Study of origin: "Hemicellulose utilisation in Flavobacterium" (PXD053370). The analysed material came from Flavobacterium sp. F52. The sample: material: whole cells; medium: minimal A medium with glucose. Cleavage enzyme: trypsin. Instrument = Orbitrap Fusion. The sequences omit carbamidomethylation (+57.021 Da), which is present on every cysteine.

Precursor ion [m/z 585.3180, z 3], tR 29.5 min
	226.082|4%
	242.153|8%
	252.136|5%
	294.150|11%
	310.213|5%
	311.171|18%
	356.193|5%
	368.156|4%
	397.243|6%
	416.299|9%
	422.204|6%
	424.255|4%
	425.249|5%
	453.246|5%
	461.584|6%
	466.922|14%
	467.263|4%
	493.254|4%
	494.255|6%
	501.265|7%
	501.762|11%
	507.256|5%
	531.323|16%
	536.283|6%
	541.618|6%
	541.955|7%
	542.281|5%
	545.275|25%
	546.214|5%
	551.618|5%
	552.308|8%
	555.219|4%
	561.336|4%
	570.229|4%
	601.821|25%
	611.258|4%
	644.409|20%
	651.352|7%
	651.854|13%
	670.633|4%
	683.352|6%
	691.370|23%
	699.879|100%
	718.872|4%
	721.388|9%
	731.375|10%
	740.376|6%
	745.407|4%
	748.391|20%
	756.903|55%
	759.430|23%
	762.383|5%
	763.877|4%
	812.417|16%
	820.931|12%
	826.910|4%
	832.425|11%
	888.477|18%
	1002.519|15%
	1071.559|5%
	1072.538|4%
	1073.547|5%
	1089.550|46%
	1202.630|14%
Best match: IQNPVISNEDLDKIR (0.99)
Elemental formula: C75H128N22O26
Mass error: -2.8 ppm
Intensity explained: 76%
Observed mass: 1752.932 Da
Stretches of unproven order: K13-R15
Marked peaks: {"b2": 242.153, "internal-PVI": 310.213, "internal-NPV": 311.171, "b3": 356.193, "internal-PVIS": 397.243, "y3": 416.299, "internal-NPVI": 424.255, "a4": 425.249, "b4": 453.246, "y12+++": 466.922, "y8-NH3++": 493.254, "y8++": 501.762, "y4": 531.323, "y9-H2O++": 536.283, "y9++": 545.275, "b5": 552.308, "y10++": 601.821, "y5": 644.409, "y11++": 651.352, "y12-NH3++": 691.370, "y12++": 699.879, "y13-NH3++": 748.391, "y13++": 756.903, "y6": 759.430, "y14-NH3++": 812.417, "y14++": 820.931, "y7": 888.477, "y8": 1002.519, "y9-H2O": 1071.559, "y9-NH3": 1072.538, "y9-NH3 13C": 1073.547, "y9": 1089.550, "y10": 1202.630}